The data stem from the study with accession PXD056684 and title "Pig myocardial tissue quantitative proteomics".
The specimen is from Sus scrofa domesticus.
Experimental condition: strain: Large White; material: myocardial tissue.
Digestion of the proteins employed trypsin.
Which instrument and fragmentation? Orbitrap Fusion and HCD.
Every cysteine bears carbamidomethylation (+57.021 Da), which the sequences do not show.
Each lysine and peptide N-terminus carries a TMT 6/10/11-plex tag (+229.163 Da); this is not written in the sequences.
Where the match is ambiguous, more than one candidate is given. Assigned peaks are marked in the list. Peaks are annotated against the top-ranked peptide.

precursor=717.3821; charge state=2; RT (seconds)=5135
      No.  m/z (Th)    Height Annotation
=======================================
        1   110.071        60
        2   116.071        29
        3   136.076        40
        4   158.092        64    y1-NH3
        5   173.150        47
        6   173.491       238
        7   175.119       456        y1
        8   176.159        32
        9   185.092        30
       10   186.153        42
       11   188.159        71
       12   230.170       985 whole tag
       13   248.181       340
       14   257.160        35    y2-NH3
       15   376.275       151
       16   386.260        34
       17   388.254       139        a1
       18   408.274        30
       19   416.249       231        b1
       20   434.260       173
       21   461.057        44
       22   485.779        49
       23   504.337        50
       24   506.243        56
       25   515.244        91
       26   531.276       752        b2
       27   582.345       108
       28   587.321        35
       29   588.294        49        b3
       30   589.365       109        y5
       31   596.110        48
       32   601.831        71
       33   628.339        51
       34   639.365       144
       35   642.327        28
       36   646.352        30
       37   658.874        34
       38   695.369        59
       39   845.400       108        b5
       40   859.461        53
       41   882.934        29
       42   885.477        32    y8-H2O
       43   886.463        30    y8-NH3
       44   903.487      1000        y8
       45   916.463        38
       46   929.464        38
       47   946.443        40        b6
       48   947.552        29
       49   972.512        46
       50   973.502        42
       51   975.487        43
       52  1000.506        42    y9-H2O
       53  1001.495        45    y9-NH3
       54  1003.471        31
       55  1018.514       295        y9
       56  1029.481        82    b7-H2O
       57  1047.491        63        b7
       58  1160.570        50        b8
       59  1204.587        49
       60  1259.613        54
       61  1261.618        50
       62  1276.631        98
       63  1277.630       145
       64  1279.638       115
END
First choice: WN[+0.9840]GQETTLVR 0.99
Mods: deamidation on N2 | Elemental formula: C60[13C]4H101N16[15N]O20 | Theoretical neutral mass: 1432.7513 Da | Backbone bonds with an ion: 8 of 9 | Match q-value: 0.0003 | Measured neutral mass: 1432.750 Da